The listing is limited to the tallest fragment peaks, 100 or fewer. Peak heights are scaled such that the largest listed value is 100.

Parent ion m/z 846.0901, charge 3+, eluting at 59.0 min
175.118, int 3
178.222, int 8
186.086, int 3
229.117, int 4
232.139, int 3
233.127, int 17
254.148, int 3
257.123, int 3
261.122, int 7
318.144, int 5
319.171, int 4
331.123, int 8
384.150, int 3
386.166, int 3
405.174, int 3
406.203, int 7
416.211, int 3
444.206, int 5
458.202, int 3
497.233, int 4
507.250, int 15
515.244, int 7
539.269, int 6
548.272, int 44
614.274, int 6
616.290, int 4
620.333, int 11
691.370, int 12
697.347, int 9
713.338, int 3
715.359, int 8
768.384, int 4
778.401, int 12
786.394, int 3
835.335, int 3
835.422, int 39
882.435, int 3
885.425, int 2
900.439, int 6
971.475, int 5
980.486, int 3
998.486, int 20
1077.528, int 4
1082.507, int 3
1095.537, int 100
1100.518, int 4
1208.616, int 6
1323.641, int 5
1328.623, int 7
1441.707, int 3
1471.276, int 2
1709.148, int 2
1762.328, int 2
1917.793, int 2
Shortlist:
1. ASGDIATVANAELDLPYGSALTSSGR | almost certain
PTMs: none
Molecular formula: C107H174N30O41
Monoisotopic mass: 2535.2453 Da
Precursor mass error: +1.3 ppm
Cleavages seen: 22 of 25
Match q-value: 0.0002
Measured neutral mass: 2535.248 Da
Order not shown by the fragments: A1-D4
Explained peaks:
175.118,y(1)
186.086,int AN
229.117,int DI
232.139,y(2)
233.127,int PY-CO
257.123,int ANA
261.122,int PY
318.144,int PYG
319.171,y(3)
331.123,b(4)
386.166,int ANAE
405.174,int PYGS
406.203,y(4)
416.211,a(5)
444.206,b(5)
497.233,b(6)-H2O
507.250,y(5)
515.244,b(6)
539.269,y(11)-H2O^2+
548.272,y(11)^2+
616.290,b(7)
620.333,y(6)
691.370,y(7)
697.347,b(8)-H2O
715.359,b(8)
768.384,b(9)-H2O
778.401,y(8)
786.394,b(9)
835.422,y(9)
882.435,b(10)-H2O
900.439,b(10)
971.475,b(11)
998.486,y(10)
1077.528,y(11)-H2O
1082.507,b(12)-H2O
1095.537,y(11)
1100.518,b(12)
1208.616,y(12)
1323.641,y(13)
1328.623,b(14)
1441.707,b(15)

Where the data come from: The sample originates from Mycolicibacterium smegmatis. Conditions of this sample: material: cells; genotype: CarD-FLAG; treatment: anhydrotetracycline induction; dose: 1 ng/mL anhydrotetracycline; time: stationary phase (24 h); medium: Middlebrook 7H9 with 0.2% glycerol and 0.05% Tween 80; extract: anti-FLAG immunoprecipitation eluate. Cleaved with trypsin. Which instrument and fragmentation? Orbitrap Fusion Lumos and HCD.